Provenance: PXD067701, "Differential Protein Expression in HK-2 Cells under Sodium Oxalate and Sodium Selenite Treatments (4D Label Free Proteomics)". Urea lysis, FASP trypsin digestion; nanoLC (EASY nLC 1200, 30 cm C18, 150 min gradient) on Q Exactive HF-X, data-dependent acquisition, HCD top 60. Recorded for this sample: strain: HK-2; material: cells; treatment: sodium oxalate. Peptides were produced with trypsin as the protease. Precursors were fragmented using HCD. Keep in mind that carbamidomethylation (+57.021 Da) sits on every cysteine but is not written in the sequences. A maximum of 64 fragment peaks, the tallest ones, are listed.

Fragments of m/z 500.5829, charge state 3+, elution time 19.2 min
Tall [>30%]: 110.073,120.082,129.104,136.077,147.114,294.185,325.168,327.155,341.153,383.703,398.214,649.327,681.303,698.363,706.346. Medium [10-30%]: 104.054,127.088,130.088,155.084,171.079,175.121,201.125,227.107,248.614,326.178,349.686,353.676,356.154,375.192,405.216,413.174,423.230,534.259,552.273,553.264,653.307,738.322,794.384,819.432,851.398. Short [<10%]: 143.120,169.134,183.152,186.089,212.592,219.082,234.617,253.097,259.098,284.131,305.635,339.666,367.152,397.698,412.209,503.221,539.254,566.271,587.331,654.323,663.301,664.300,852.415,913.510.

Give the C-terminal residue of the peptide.
K, that is, lysine.

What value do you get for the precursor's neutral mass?
With 1.00728 as the proton mass, (m/z − 1.00728) × 3 = 1498.727 Da.

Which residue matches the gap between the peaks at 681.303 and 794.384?
The gap is 113.081, which matches leucine or isoleucine (L/I), residue mass 113.084.

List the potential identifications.
DKDHGGALGPEEFK (prob. 0.99)

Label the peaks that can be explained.
706.35 y6, 129.10 y1-H2O, 681.30 b7, 649.33 y5, 325.17 y5++, 147.11 y1, 294.19 y2, 120.08 imm(F), 341.15 b7++, 110.07 imm(H), 552.27 y4, 127.09 internal GP-CO, 155.08 internal GP, 227.11 b2-NH3, 130.09 y1-NH3, 353.68 y6++, 851.40 b9, 405.22 y3-H2O, 653.31 a7, 413.17 internal GPEE, 794.38 b8, 819.43 y7, 534.26 y4-H2O, 171.08 b3-H2O++, 248.61 b4++, 423.23 y3, 305.64 b6++, 259.10 internal EE, 663.30 b7-H2O, 186.09 internal GGA, 253.10 internal DH, 397.70 b8++, 503.22 internal PEEF, 539.25 b11++